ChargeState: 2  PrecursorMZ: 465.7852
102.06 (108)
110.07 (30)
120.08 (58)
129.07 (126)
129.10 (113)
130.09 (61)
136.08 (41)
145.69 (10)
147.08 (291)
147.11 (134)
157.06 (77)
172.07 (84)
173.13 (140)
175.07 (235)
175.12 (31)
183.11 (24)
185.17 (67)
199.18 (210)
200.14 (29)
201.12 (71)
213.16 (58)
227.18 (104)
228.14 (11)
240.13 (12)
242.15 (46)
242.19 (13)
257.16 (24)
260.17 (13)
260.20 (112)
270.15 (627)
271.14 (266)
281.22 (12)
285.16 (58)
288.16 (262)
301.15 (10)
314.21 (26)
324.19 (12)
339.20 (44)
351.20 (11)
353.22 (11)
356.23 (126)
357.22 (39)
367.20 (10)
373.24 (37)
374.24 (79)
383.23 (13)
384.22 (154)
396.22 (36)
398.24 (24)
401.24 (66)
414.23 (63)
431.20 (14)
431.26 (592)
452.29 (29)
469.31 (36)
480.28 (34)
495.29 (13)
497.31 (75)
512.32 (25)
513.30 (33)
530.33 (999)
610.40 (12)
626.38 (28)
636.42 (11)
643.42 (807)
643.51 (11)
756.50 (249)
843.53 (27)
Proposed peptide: SSLLVGNLK
Confidence: 0.99
Theoretical neutral mass: 929.5546 Da; Error: +1.4 ppm; Intensity explained: 87%; Bond coverage: 8 of 8; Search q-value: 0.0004; Source protein: Polyhomeotic-like protein 2 (PHC2, Q8IXK0); Position in protein: 590-598; Protein's organism: Homo sapiens; Residues the ladder does not order: none
Fragment ions: y1-H2O (129.10); y1-NH3 (130.09); a2 (147.08); y1 (147.11); b2-H2O (157.06); int. GN (172.07); int. SL-CO (173.13); b2 (175.07); int. SL-H2O (183.11); int. LV-CO (185.17); int. LL-CO (199.18); int. NL-CO (200.14); int. SL (201.12); int. LV (213.16); int. LL (227.18); int. NL (228.14); y2-H2O (242.19); y2 (260.20); b3-H2O (270.15); int. VGN (271.14); int. GNL (285.16); b3 (288.16); int. SLL (314.21); y3-H2O (356.23); y3-NH3 (357.22); a4 (373.24); y3 (374.24); b4-H2O (383.23); int. LVGN (384.22); b4 (401.24); y4-NH3 (414.23); y4 (431.26); y5-NH3 (513.30); y5 (530.33); y6-NH3 (626.38); y6 (643.42); y7 (756.50); y8 (843.53)

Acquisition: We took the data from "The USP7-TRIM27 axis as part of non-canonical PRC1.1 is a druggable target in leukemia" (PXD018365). organism=Homo sapiens. Sample conditions: strain: K562; genotype: expressing GFP-RING1B; treatment: vehicle (DMSO); extract: GFP-Trap pull-down. enzyme=trypsin. Data were collected with HCD fragmentation on Q Exactive.